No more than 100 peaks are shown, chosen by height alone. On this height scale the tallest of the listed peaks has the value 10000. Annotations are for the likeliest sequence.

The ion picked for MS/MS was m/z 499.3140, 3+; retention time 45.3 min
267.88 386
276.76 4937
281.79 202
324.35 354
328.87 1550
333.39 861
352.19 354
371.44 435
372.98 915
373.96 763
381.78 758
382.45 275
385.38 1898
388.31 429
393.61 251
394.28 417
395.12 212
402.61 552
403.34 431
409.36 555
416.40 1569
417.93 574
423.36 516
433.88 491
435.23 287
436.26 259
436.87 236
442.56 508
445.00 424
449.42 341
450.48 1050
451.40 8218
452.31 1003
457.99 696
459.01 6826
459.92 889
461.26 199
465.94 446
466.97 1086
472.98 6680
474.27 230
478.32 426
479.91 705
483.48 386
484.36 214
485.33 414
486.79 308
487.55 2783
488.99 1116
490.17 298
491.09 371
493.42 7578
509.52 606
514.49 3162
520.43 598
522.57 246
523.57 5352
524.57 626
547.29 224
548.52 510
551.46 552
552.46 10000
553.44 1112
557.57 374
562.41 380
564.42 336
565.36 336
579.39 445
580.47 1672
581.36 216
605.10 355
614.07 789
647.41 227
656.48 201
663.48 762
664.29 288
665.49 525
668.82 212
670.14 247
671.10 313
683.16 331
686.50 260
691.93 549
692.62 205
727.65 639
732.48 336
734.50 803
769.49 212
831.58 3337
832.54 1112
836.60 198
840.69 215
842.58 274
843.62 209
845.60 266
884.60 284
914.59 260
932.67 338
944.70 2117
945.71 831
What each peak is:
- y1 +K(tmtpro), 451.40
- y2 +T, 552.46
- y2^2, 276.76
- y3 +I, 665.49
- y3^2, 333.39
- y6^2 +PDV, 488.99
- b5, 520.43
- b7 +PD, 732.48
- b8 +V, 831.58
- b8^2, 416.40
- b9 +I, 944.70
- b9^2, 472.98
- b10^2 +T, 523.57
- b10-H2O^2, 514.49
- parent-H2O^3, 493.42
- y1 13C, 452.31
- y2 13C, 553.44
- b8 13C, 832.54
- b9 13C, 945.71
Putative peptide: LGVLHPDVITK(tmtpro) 0.99
PTMs: a TMTpro tag on K11
Monoisotopic mass: 1494.9095 Da
Error: +7.2 ppm
Share of listed intensity explained: 56%
From protein: Phenylalanine--tRNA ligase beta subunit (FARSB, Q9NSD9)

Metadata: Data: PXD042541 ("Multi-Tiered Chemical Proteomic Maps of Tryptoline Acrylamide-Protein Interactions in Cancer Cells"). Sampled organism(s): Homo sapiens. Sample conditions: strain: Ramos; material: cells. Enzyme used for proteolysis: trypsin. Note that fragmentation was by CID. MS2 resolution: low (0.5 m/z tolerance).